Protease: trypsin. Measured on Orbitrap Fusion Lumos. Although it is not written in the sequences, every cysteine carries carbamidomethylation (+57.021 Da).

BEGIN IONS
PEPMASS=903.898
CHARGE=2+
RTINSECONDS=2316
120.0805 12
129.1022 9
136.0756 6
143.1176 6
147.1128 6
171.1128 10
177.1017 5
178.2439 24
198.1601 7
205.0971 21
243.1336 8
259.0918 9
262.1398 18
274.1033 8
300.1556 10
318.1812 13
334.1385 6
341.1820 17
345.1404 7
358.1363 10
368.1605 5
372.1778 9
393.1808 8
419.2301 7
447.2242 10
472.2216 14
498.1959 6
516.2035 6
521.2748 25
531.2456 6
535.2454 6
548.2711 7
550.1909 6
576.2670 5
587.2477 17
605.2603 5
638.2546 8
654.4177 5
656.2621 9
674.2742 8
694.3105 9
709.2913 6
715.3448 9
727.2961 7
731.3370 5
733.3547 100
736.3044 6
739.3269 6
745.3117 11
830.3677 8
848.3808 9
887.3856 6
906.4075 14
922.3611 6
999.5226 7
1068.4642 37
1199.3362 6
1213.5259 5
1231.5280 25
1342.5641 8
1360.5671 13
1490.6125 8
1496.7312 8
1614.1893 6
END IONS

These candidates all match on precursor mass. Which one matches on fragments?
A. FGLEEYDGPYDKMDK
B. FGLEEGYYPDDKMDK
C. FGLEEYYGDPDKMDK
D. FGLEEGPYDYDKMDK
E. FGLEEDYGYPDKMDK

Answer: C (FGLEEYYGDPDKMDK).

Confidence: 0.99
Fragment annotation:
imm F	120.0805
y1-H2O	129.1022
imm Y	136.0756
int(GL-CO)	143.1176
y1	147.1128
int(GL)	171.1128
a2	177.1017
b2	205.0971
int(LE)	243.1336
int(EE)	259.0918
y2	262.1398
int(GLE)	300.1556
b3	318.1812
int(PDK)	341.1820
int(LEE)	372.1778
y3	393.1808
a4	419.2301
b4	447.2242
int(PDKM)	472.2216
y4	521.2748
a5	548.2711
b5	576.2670
int(PDKMD)	587.2477
y6-H2O	715.3448
y6	733.3547
y12-H2O^2+	736.3044
b6	739.3269
y12^2+	745.3117
y14^2+	830.3677
y7	848.3808
y8-H2O	887.3856
y9	1068.4642
y10-H2O	1213.5259
y10	1231.5280
y11-H2O	1342.5641
y11	1360.5671